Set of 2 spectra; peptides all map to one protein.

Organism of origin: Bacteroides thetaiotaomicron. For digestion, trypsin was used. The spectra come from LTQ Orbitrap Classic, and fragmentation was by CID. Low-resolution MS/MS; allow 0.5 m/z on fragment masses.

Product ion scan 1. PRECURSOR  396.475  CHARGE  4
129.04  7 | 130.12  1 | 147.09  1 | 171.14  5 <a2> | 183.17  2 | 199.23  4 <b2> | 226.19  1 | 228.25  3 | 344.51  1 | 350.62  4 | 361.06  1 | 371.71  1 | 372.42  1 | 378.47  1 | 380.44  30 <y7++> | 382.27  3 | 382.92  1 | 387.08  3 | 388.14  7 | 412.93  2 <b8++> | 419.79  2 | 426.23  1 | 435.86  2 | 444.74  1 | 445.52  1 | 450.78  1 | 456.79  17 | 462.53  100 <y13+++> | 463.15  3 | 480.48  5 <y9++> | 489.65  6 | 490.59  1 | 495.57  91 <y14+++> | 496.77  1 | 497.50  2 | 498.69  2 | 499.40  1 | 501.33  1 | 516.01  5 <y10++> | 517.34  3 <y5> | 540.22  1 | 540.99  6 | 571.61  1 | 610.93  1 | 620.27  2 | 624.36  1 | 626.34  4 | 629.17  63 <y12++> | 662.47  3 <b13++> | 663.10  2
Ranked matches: {"VVKPEAAENKEAGIK": "near certain"}

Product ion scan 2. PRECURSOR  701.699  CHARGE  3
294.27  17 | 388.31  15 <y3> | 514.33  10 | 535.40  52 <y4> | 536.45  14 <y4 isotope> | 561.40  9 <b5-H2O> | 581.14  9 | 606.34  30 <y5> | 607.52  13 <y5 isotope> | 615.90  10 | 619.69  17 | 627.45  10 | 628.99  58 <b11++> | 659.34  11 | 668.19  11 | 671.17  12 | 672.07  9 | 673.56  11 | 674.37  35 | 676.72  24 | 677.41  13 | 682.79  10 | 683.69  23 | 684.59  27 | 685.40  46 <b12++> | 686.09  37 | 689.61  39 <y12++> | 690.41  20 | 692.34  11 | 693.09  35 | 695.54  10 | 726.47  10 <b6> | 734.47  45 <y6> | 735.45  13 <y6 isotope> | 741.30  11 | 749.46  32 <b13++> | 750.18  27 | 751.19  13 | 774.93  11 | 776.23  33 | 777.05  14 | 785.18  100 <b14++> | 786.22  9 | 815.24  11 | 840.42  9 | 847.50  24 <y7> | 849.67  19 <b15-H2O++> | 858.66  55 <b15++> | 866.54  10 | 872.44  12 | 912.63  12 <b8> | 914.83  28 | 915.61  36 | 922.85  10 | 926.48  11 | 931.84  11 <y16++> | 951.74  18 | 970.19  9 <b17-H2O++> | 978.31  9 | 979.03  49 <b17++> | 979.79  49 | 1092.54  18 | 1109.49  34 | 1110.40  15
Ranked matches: {"IQSIHFDASEQLQAFIQK": "near certain"}

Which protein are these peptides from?
Sigma-54 modulation protein (BT_2741, Q8A462).

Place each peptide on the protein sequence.
IQSIHFDASEQLQAFIQK (5-22), VVKPEAAENKEAGIK (43-57).

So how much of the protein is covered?
33 of 99 residues (33%).